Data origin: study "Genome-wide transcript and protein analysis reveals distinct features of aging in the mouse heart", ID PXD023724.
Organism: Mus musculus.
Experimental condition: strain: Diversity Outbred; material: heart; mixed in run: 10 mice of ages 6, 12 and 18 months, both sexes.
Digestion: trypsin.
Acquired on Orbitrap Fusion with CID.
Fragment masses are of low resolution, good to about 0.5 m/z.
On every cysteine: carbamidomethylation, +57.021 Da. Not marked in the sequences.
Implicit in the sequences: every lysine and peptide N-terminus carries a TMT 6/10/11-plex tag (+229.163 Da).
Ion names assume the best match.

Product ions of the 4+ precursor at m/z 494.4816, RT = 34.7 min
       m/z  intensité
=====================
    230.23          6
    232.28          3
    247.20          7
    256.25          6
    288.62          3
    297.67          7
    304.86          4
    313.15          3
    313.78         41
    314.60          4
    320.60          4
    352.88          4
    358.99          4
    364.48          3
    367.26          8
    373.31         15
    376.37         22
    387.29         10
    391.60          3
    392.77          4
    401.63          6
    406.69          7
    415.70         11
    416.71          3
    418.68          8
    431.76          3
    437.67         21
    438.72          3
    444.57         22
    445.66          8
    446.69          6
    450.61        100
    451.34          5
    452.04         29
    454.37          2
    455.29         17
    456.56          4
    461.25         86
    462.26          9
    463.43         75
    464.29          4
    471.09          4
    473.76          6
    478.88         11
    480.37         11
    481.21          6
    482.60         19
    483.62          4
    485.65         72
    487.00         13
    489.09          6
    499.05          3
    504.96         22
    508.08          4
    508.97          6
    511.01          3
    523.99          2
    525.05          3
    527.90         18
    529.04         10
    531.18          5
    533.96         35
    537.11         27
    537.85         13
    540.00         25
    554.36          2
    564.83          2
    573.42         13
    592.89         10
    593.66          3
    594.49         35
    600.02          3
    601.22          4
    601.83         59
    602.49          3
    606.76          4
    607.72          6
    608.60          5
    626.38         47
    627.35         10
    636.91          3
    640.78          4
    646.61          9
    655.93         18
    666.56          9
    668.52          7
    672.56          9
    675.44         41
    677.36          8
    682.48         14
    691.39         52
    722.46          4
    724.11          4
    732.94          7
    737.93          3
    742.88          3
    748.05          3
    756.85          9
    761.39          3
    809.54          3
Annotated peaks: {"y1": 376.37, "y2": 463.43, "y3": 594.49, "y5": 722.46, "y7^2": 461.25, "y8^2": 537.85, "y9^2": 573.42, "y10^2": 601.83, "y11^2": 675.44, "b1": 367.26, "b2": 454.37, "b4": 626.38, "b4^2": 313.78, "b5^2": 387.29, "b6^2": 415.70, "b8^2": 527.90, "b11^2": 655.93, "b12^2": 691.39, "b13^2": 756.85, "b12-H2O^2": 682.48, "y2 13C": 464.29}
Putative peptide: HSGDFGADAQGAMSK with a calcium ion in place of two protons (+37.947 Da) (unlocalised) (90%)
Protein: Myoglobin (Mb, P04247) | Precursor neutral mass: 1973.897 Da